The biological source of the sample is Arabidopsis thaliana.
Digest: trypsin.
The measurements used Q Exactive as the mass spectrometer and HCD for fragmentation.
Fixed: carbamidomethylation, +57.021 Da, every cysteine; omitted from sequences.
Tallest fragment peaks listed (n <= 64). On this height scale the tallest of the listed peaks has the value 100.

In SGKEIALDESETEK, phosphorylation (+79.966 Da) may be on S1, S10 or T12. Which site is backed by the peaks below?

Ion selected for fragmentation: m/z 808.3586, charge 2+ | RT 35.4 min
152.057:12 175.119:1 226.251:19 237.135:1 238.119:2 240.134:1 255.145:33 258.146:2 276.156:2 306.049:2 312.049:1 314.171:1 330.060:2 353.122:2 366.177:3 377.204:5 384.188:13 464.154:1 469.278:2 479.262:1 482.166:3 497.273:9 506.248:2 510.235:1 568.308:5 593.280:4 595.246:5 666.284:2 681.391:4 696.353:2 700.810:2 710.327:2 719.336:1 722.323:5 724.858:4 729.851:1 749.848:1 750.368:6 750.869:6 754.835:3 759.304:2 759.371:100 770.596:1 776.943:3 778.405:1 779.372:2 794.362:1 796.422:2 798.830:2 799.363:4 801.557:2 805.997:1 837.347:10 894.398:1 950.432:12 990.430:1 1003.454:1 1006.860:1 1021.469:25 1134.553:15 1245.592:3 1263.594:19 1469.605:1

Agreement with y9 at 1021.469, y10 at 1134.553 and y11 at 1263.594 is found for S1 but not for S10. ion(s): y9 at 1021.469, y10 at 1134.553 and y11 at 1263.594 | fits: S1 | does not fit: T12. S[+79.9663]GKEIALDESETEK, modified at S1.

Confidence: near certain, 99%
Fragment matches: 255.145 b3-H3PO4, 258.146 y2-H2O, 276.156 y2, 314.171 internal EIA, 353.122 b3, 377.204 y3, 384.188 b4-H3PO4, 464.154 b4-H2O, 482.166 b4, 497.273 b5-H3PO4, 506.248 y4, 568.308 b6-H3PO4, 593.280 y5, 595.246 b5, 666.284 b6, 681.391 b7-H3PO4, 696.353 y12++, 722.323 y6, 724.858 y13++, 759.371 prec-H3PO4++, 779.372 b7, 796.422 b8-H3PO4, 799.363 prec-H2O++, 837.347 y7, 894.398 b8, 950.432 y8, 1003.454 y9-H2O, 1021.469 y9, 1134.553 y10, 1245.592 y11-H2O, 1263.594 y11, 1469.605 b13